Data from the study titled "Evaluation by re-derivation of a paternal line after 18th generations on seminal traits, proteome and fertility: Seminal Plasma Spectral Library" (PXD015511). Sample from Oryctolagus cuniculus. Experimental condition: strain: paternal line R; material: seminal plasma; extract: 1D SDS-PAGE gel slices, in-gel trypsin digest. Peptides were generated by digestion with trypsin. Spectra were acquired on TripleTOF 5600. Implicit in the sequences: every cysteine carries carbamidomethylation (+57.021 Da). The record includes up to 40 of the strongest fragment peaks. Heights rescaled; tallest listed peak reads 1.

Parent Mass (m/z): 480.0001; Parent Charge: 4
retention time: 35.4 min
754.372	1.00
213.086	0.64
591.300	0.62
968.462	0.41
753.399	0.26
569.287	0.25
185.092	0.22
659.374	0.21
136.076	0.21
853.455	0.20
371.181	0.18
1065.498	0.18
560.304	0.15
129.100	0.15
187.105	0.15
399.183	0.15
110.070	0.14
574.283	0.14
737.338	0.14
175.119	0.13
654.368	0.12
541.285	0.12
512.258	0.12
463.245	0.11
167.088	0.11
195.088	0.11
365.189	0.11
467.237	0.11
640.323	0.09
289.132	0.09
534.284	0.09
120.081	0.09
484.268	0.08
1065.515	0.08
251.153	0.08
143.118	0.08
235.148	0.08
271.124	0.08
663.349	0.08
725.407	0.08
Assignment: GFGHIGIAVPDVYGACKR
Confidence in the match: confident
Modified residues: only the fixed ones | Bonds covered: 11 of 17 | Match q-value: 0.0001 | Precursor neutral mass: 1915.971 Da | Order not shown by the fragments: G1-H4, I7-A8, D11-V12, C16-K17
Fragment matches: y6 = 754.372, int. PD = 213.086, y5 = 591.300, y8 = 968.462, b8 = 753.399, b6 = 569.287, int. PD-CO = 185.092, imm Y = 136.076, a4 = 371.181, b4 = 399.183, imm H = 110.070, y5-NH3 = 574.283, y6-NH3 = 737.338, y1 = 175.119, a6 = 541.285, b5 = 512.258, y3 = 463.245, int. GH = 195.088, int. CK = 289.132, y4 = 534.284, imm F = 120.081, a5 = 484.268, y9 = 1065.515, int. HI = 251.153, a8 = 725.407